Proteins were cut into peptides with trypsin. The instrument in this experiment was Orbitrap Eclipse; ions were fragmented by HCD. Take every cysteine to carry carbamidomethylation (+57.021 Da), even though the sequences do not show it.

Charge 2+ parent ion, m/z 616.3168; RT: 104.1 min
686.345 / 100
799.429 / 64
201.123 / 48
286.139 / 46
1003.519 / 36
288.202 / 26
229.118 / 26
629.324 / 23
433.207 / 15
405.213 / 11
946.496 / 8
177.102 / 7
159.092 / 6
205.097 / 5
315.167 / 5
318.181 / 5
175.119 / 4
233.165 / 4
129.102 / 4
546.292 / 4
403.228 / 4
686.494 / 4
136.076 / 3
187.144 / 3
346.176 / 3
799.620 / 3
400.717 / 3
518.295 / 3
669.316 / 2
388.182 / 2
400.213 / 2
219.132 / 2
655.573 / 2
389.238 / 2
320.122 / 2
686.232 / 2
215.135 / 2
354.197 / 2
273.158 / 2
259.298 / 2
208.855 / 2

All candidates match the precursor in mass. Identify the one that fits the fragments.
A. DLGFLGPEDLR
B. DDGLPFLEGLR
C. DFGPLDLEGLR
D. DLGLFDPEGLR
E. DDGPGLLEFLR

Option A. b and y ions matched in the spectrum: 13 for A, 2 for B, 3 for C, 8 for D and 2 for E.

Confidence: very high, 99%
Assigned peaks:
- 686.345: y6
- 799.429: y7
- 201.123: a2
- 286.139: b3
- 1003.519: y9
- 288.202: y2
- 229.118: b2
- 629.324: y5
- 433.207: b4
- 405.213: a4
- 946.496: y8
- 177.102: GF-CO internal
- 205.097: GF internal
- 315.167: y5++
- 318.181: LGF internal
- 175.119: y1
- 546.292: b5
- 403.228: y3
- 518.295: a5
- 669.316: y6-NH3